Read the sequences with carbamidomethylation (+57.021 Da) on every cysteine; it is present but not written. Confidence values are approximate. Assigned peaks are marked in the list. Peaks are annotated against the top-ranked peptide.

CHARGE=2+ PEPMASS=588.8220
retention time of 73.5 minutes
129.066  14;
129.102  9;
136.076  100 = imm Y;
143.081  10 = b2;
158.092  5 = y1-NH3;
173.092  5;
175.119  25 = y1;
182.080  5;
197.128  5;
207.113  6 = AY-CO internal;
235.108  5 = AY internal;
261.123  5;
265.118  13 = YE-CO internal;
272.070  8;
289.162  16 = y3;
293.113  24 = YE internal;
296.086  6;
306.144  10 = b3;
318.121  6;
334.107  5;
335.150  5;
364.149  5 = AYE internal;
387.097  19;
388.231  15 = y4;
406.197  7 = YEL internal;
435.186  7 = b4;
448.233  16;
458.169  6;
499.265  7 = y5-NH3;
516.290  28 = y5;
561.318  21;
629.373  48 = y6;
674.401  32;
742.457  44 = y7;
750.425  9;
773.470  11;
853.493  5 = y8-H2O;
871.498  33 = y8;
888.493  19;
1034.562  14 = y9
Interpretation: AAYELLQVGGR, probability 0.99
Modifications: none
Cleavages seen: 8 of 10
Protein: Ribosomal RNA small subunit methyltransferase H (rsmH, Q1LIL8)
Protein's organism: Cupriavidus metallidurans
Order taken from the database: none
Probable second peptide in the scan: ECDVLILCR (2+, m/z 589.29): y2 335.15, y3 448.23, y4 561.32, y5 674.40, y6 773.47, y7 888.49

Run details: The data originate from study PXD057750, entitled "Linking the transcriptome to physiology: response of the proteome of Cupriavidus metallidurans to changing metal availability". organism=Cupriavidus metallidurans CH34. Sample conditions: medium: Tris-buffered mineral salt medium with sodium gluconate. Peptides were generated by digestion with trypsin. Peptides were fragmented with HCD and the spectra were recorded on Orbitrap Exploris 480.